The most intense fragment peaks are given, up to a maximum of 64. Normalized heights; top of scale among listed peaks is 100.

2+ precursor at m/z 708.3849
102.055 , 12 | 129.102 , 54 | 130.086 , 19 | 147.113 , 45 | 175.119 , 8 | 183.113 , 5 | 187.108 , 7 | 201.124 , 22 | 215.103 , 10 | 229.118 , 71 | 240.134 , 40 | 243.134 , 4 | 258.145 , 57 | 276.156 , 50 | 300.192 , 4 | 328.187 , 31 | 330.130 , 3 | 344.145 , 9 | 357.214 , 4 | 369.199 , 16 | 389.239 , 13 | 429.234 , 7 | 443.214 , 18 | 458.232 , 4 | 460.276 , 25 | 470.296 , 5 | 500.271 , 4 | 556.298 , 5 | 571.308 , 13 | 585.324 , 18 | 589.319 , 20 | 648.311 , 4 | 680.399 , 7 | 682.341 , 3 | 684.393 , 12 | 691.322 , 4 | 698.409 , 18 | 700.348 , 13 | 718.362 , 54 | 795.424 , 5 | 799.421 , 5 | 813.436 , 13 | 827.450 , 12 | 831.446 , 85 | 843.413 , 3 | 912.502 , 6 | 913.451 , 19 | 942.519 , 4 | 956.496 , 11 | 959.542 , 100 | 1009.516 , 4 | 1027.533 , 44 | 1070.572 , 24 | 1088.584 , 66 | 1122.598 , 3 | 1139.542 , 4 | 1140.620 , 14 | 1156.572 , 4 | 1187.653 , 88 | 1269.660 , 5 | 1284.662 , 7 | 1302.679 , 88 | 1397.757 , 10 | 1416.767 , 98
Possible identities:
#1 IDVEKIEEAIEK: 0.99
Formula: C62H106N14O23
Error: -0.2 ppm
Bonds covered: 11 of 11
From protein: YNCE-like beta-propeller domain-containing protein (NCAV_0415, A0A2K5APS5)
Location: 661-672
Assigned peaks: 959.542 y(8)+, 1302.679 y(11)+, 1187.653 y(10)+, 831.446 y(7)+, 229.118 b(2)+, 1088.584 y(9)+, 258.145 y(2)-H2O+, 718.362 y(6)+, 129.102 y(1)-H2O+, 276.156 y(2)+, 147.113 y(1)+, 1027.533 b(9)+, 328.187 b(3)+, 460.276 y(4)+, 1070.572 y(9)-H2O+, 201.124 a(2)+, 589.319 y(5)+, 130.086 y(1)-NH3+, 698.409 b(6)+, 585.324 b(5)+, 443.214 int. IEEA, 1140.620 b(10)+, 571.308 y(5)-H2O+, 389.239 y(3)+, 700.348 y(6)-H2O+, 813.436 y(7)-H2O+, 827.450 b(7)+, 102.055 imm(E), 956.496 b(8)+, 215.103 int. DV, 344.145 int. DVE, 680.399 b(6)-H2O+, 1284.662 y(11)-H2O+, 187.108 int. DV-CO, 1269.660 b(11)+, 470.296 int. VEKI, 300.192 a(3)+, 243.134 int. IE, 500.271 int. EKIE, 357.214 int. VEK, 1009.516 b(9)-H2O+, 942.519 y(8)-NH3+, 330.130 int. EEA, 1122.598 b(10)-H2O+

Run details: Species: Candidatus Nitrosocaldus cavascurensis. Peptides were produced with trypsin as the protease. Analysis was carried out on Q Exactive HF. Multiply charged fragments may be listed at their singly charged m/z, since the data were charge-deconvoluted.